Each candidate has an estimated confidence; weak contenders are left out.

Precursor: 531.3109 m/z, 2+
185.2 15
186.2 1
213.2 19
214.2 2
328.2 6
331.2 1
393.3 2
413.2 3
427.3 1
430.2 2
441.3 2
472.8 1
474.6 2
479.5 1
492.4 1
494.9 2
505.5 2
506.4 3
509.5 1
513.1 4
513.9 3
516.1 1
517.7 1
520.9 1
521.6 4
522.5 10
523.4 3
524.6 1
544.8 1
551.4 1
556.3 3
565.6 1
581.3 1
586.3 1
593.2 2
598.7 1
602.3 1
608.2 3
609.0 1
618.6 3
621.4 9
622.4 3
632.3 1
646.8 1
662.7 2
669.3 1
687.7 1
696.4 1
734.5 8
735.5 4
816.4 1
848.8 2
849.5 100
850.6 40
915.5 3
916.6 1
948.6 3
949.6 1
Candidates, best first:
* LVDIDLFVK - confident
Modifications: none | Formula: C51H84N10O14 | Theoretical neutral mass: 1060.6168 Da | Matched intensity: 79% | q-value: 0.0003 | Protein match: C2 domain-containing protein (CHLRE_02g076050v5, A0A2K3E082) | Protein's organism: Chlamydomonas reinhardtii
Marked peaks:
- a2, 185.2
- b2, 213.2
- b3, 328.2
- y3, 393.3
- a4, 413.2
- b4, 441.3
- y4, 506.4
- precursor-H2O++, 522.5
- b5, 556.3
- y5, 621.4
- y5 13C, 622.4
- y6, 734.5
- y6 13C, 735.5
- y7, 849.5
- y7 13C, 850.6
- b8, 915.5
- b8 13C, 916.6
- y8, 948.6
- y8 13C, 949.6

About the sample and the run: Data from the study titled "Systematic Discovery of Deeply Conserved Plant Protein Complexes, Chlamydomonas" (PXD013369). This one is from Chlamydomonas reinhardtii. Recorded for this sample: run type: fraction series; strain: UTEX 2337 (cell wall-less); material: whole cells; extract: nuclear extract (CelLytic PN kit); method: size exclusion fractionation (BioSep-SEC-s4000), Orbitrap Fusion; fraction: 34. The protein sample was treated with trypsin for digestion. The fragment scans are low resolution (about ±0.5 m/z).